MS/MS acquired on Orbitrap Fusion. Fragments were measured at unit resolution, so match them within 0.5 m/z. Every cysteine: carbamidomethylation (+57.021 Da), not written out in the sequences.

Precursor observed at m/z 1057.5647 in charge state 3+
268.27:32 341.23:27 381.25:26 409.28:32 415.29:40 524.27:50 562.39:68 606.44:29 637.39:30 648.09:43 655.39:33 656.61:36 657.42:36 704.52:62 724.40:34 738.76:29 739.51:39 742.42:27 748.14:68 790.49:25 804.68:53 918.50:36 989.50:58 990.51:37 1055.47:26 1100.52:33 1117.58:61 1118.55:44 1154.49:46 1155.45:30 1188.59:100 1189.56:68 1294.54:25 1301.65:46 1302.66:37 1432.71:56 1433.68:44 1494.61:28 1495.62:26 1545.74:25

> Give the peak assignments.
ion	m/z
y2	268.27
y3	415.29
y4	562.39
y6	790.49
y7	918.50
y8	989.50
y9	1117.58
y10	1188.59
y11	1301.65
y12	1432.71
y13	1545.74
b6	655.39
b7	742.42
b10	1055.47
b11	1154.49
b12++	606.44
b6-H2O	637.39
b13-H2O	1294.54
b14-H2O++	704.52
b15-H2O	1494.61
y8 isotope	990.51
y9 isotope	1118.55
b11 isotope	1155.45
y10 isotope	1189.56
y11 isotope	1302.66
y12 isotope	1433.68
b15-H2O isotope	1495.62

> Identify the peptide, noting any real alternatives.
EPTVDISPDTVGTLSLIMLAQAQEVFFLK[Label:13C(6)15N(2)] [99%]

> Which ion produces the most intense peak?
At m/z 1188.59 the ion is y10, which denotes the last 10 residues (AQAQEVFFLK), charge 1+.

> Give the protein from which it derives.
Programmed cell death 6-interacting protein (PDCD6IP, Q8WUM4), residues 174 to 202.

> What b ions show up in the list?
b6, b7, b10, b11 and b12.